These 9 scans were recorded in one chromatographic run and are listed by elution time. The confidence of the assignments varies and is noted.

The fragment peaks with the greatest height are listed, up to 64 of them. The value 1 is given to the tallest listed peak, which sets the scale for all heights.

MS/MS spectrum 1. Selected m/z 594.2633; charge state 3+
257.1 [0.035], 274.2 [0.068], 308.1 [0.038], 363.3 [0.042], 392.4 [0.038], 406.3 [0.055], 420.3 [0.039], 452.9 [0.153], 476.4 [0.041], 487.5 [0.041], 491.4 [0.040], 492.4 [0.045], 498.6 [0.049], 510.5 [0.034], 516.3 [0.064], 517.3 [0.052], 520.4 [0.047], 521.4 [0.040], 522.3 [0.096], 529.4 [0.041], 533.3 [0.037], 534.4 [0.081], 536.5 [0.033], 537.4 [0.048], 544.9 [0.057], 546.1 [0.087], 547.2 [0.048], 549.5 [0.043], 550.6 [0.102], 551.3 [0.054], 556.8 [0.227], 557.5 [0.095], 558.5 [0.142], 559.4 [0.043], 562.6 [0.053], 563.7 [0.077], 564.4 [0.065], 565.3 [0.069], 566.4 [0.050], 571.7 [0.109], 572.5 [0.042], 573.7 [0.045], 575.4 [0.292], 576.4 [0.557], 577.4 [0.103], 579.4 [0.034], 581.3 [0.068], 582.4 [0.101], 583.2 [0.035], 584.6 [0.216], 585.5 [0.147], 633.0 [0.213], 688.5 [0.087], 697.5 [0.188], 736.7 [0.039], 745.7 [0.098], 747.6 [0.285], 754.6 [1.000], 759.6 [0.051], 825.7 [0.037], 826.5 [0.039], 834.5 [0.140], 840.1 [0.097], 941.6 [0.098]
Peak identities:
363.3,y3
476.4,y4
452.9,y8²⁺
510.5,y9²⁺
546.1,y10²⁺
633.0,y11²⁺
697.5,y12²⁺
754.6,y13²⁺
834.5,y14²⁺
556.8,y14³⁺
274.2,b2
584.6,b10²⁺
688.5,y12-H2O²⁺
Shortlist:
* LC[Carbamidomethyl]NEC[Propionamide]ADGSFHLSTR (confidence 65%)

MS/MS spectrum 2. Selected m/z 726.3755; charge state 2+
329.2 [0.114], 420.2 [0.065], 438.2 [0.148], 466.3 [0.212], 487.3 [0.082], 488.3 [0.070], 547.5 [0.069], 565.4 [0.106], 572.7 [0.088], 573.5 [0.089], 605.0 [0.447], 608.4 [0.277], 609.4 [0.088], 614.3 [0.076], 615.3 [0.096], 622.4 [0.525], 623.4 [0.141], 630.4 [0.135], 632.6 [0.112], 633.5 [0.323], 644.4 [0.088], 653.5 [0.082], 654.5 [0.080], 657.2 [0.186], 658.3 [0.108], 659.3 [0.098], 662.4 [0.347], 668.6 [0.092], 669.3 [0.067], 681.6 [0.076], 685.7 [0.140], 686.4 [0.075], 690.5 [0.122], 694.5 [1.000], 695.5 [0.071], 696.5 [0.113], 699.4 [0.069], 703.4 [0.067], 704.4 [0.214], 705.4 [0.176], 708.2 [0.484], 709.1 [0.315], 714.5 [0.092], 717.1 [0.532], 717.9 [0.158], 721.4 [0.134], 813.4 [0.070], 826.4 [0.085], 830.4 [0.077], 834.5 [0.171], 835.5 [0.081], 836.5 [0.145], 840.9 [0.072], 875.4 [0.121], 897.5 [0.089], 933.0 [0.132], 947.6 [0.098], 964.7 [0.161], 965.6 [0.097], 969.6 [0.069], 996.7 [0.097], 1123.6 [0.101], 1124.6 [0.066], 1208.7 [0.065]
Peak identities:
329.2,y3
466.3,y4
565.4,y5
622.4,y6
721.4,y7
834.5,y8
947.6,y9
1208.7,y11
605.0,y11²⁺
662.4,y12²⁺
830.4,b8
1123.6,b11
704.4,y7-NH3
487.3,b5-H2O
813.4,b8-NH3
969.6,b10-NH3
717.1,prec-H2O²⁺
623.4,y6 13C
835.5,y8 13C
1124.6,b11 13C
Shortlist:
* AGN[Deamidated]NM[Oxidation]LLVGVHGPR (confidence 95%)
* AGNN[Deamidated]M[Oxidation]LLVGVHGPR (confidence 5%)
Positional isomers that this scan does not fully resolve.
Modified residues: deamidation on N3 and oxidation on M5; Formula: C61H102N20O19S; Share of listed intensity explained: 36%; Order not fixed by the main ion series: A1-G2, N4-M5, G12-R14

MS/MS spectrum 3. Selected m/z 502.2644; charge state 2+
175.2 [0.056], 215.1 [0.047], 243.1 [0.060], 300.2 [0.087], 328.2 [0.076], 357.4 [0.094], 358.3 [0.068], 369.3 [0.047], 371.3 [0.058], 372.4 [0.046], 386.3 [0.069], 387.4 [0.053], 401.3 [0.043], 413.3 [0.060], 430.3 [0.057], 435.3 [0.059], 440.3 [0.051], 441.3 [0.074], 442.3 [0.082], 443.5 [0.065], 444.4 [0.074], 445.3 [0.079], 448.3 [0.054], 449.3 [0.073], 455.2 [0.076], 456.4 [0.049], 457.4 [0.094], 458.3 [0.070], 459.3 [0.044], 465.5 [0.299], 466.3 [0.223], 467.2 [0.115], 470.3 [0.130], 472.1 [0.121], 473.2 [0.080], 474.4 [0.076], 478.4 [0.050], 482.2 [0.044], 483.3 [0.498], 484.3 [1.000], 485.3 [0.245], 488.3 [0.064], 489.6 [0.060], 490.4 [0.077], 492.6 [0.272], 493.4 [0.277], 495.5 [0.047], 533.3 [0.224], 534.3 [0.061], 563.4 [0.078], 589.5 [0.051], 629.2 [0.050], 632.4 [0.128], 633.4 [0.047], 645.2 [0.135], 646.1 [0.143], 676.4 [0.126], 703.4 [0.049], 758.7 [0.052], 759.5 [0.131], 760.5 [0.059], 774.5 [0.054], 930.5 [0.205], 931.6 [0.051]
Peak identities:
175.2,y1
386.3,y3
533.3,y4
632.4,y5
774.5,y7
300.2,b3
371.3,b4
470.3,b5
369.3,y3-NH3
442.3,a5
492.6,prec-H2O²⁺
534.3,y4 13C
633.4,y5 13C
Shortlist:
* IDAAVFNPR as its M+1 isotope (confidence 45%)
* AERSGGGRGR as its M+1 isotope (confidence 15%)

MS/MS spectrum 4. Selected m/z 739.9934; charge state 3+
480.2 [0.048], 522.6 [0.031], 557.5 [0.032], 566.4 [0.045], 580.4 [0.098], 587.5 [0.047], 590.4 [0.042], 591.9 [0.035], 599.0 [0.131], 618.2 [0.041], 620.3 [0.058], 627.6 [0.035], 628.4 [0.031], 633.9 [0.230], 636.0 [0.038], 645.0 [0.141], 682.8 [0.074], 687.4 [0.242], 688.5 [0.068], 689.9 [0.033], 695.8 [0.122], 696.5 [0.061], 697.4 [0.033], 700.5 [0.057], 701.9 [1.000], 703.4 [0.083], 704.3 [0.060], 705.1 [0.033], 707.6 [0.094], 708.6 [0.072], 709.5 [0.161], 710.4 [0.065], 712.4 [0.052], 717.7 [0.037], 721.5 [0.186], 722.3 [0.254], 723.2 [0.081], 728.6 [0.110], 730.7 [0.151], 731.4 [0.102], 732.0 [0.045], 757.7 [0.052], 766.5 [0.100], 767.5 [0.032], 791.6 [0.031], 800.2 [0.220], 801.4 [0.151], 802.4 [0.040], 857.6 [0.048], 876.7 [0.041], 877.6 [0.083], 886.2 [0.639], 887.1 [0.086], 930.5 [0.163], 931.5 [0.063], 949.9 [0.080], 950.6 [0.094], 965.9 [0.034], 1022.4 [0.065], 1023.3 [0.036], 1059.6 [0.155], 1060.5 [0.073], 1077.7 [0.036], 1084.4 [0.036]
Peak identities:
687.4,y5
930.5,y7
1059.6,y8
599.0,y9²⁺
800.2,y12²⁺
857.6,y13²⁺
886.2,y14²⁺
949.9,y15²⁺
633.9,y15³⁺
701.9,y17³⁺
620.3,b6
580.4,b10²⁺
645.0,b11²⁺
709.5,b12²⁺
766.5,b13²⁺
688.5,y5 13C
931.5,y7 13C
1060.5,y8 13C
Shortlist:
* DGFKGDLC[Carbamidomethyl]EHEENPC[Propionamide]QLR (confidence 70%)

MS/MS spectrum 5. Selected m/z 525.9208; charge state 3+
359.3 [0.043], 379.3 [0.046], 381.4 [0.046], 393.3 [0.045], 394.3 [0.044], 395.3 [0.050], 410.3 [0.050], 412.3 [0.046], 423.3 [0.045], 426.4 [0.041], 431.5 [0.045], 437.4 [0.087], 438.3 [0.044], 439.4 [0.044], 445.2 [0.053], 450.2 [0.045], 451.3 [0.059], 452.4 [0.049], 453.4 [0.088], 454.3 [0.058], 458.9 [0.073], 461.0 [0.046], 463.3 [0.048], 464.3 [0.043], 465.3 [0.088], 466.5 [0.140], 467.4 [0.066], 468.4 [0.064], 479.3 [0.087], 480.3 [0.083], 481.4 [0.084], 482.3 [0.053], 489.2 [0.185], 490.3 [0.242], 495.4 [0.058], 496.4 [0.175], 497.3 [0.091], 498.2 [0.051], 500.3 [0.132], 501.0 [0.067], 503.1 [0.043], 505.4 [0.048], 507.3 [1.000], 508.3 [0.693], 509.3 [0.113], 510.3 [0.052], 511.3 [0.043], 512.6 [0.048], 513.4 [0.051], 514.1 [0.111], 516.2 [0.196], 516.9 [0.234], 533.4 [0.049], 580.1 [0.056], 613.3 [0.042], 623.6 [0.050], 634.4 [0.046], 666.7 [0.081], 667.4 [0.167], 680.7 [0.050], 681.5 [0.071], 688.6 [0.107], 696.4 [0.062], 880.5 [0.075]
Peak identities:
359.3,y3
533.4,y4
696.4,y5
667.4,y11²⁺
437.4,b4
880.5,b8
516.2,y4-NH3
Shortlist:
* ELPPDQAEYC[Propionamide]IAR (confidence 40%)

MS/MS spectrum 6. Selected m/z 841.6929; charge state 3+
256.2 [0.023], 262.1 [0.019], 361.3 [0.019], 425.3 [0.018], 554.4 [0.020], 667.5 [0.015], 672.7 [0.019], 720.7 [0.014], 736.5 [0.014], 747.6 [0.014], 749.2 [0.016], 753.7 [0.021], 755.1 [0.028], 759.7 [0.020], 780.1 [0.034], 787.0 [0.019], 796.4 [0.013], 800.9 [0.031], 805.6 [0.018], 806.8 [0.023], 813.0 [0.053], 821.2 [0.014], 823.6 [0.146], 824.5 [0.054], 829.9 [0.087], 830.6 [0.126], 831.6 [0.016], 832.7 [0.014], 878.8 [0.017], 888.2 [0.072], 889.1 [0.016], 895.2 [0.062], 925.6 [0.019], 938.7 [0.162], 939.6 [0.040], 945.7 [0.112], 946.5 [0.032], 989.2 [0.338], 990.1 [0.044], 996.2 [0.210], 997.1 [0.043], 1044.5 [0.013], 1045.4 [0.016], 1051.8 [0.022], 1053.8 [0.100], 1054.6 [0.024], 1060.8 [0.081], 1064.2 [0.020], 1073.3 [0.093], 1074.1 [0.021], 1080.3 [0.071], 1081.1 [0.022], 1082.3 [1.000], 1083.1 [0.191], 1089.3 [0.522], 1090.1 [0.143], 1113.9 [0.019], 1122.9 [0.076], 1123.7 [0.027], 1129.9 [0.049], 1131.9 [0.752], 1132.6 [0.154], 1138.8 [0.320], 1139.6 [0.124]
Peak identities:
830.6,y13²⁺
895.2,y14²⁺
945.7,y15²⁺
996.2,y16²⁺
1060.8,y17²⁺
1089.3,y18²⁺
1138.8,y19²⁺
Shortlist:
* SC[Carbamidomethyl]VGETTESTQC[Propionamide]EDEELEHLR (confidence 70%)

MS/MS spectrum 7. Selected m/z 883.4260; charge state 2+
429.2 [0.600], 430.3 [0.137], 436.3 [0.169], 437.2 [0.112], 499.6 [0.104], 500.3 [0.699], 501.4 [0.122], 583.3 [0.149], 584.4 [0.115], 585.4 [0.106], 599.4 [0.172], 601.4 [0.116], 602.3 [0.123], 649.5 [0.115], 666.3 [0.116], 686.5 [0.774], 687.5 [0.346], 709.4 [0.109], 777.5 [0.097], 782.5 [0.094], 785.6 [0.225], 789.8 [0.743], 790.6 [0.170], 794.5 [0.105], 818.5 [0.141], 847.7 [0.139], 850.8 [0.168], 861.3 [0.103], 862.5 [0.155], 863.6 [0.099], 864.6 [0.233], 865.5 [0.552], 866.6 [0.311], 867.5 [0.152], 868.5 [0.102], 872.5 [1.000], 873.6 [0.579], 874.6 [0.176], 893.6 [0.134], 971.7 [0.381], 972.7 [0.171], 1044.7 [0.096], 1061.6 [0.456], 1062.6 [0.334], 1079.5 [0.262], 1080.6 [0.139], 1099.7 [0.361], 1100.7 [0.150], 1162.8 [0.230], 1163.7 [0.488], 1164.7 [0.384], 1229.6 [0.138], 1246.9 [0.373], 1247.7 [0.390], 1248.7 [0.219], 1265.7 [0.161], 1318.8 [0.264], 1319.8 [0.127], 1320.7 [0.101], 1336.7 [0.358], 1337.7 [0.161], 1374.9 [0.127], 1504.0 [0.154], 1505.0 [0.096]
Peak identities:
429.2,y4
500.3,y5
599.4,y6
686.5,y7
785.6,y8
872.5,y9
971.7,y10
1099.7,y11
1246.9,y12
1374.9,y13
666.3,b5
893.6,b7
1079.5,b9
1265.7,b11
1336.7,b12
1061.6,b9-H2O
1247.7,b11-H2O
430.3,y4 13C
501.4,y5 13C
687.5,y7 13C
873.6,y9 13C
972.7,y10 13C
1062.6,b9-H2O 13C
1080.6,b9 13C
1100.7,y11 13C
1248.7,b11-H2O 13C
1337.7,b12 13C
Shortlist:
* NM[Oxidation]EQFQVSVSVAPNAK as its M+1 isotope (confidence 90%)
Modified residues: oxidation on M2; Formula: C75H121N21O26S; Share of listed intensity explained: 57%; Order not fixed by the main ion series: N1-E3, P13-K16

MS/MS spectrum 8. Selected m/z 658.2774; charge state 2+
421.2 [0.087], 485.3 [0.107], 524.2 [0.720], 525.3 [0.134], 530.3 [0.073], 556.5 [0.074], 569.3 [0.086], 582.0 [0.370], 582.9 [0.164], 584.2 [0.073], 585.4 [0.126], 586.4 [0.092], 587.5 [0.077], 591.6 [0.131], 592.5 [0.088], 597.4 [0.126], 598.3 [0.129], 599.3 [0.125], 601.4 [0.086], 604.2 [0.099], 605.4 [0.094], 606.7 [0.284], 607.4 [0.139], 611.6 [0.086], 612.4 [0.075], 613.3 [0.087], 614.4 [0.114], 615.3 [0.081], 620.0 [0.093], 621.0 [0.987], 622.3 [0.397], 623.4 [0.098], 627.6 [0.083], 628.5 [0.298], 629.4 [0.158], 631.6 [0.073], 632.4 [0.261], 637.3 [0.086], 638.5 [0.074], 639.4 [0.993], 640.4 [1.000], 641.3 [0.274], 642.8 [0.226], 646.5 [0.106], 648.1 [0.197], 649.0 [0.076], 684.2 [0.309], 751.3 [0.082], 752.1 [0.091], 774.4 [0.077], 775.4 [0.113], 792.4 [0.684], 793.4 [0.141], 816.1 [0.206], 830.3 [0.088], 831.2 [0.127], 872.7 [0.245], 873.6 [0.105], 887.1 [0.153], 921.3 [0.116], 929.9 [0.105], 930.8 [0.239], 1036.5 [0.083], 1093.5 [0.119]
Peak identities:
524.2,y5
684.2,y6
831.2,y7
485.3,b5
632.4,b6
792.4,b7
1036.5,b9
1093.5,b10
614.4,b6-H2O
774.4,b7-H2O
775.4,b7-NH3
525.3,y5 13C
793.4,b7 13C
Shortlist:
* VGVNDFC[Carbamidomethyl]PM[Oxidation]GFG (confidence 70%)
* VGVNDFC[Carbamidomethyl]P[Oxidation]MGFG (confidence 10%)
Positional isomers that this scan does not fully resolve.

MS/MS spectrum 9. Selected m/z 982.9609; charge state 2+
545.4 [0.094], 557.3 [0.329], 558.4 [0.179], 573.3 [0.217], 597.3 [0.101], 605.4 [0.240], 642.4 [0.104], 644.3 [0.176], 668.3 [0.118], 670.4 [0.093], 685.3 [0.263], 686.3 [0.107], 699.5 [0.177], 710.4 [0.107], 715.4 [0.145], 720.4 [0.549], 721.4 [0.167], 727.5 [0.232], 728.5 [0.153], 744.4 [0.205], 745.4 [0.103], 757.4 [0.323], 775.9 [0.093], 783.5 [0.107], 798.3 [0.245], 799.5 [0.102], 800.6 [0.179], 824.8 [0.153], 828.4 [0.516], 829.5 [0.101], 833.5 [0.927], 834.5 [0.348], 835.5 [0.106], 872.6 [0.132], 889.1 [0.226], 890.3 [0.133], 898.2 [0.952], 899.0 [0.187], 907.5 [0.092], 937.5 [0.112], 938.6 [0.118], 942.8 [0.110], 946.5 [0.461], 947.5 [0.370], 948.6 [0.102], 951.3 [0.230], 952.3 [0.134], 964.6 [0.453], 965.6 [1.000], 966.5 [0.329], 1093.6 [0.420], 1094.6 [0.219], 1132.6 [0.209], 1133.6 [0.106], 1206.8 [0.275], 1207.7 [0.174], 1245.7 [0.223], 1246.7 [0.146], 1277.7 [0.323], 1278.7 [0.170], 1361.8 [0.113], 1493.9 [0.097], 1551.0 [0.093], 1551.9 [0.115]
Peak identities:
605.4,y5
720.4,y6
833.5,y7
946.5,y8
1093.6,y9
1206.8,y10
1277.7,y11
1493.9,y13
898.2,y16²⁺
872.6,b9
1132.6,b11
1245.7,b12
670.4,b7-H2O
721.4,y6 13C
834.5,y7 13C
1094.6,y9 13C
1133.6,b11 13C
1207.7,y10 13C
1246.7,b12 13C
1278.7,y11 13C
Shortlist:
* AVEN[Deamidated]GSEALM[Oxidation]ILDDQTNK (confidence 95%)
Modified residues: deamidation on N4 and oxidation on M10; Formula: C80H133N21O34S; Share of listed intensity explained: 42%; Order not fixed by the main ion series: A1-V2, E3-G5, S6-E7, D14-K18

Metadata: Sampled organism(s): Homo sapiens. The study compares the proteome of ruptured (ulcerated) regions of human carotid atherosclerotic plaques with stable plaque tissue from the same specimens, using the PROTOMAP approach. The sample: material: carotid atherosclerotic plaque tissue; clinical group: carotid atherosclerosis; method: SDS-PAGE in-gel tryptic digest, label-free LC-MS/MS; fraction: gel band 5. Protease: trypsin. Precursor fragmentation: CID. The fragment scans are low resolution (about ±0.5 m/z).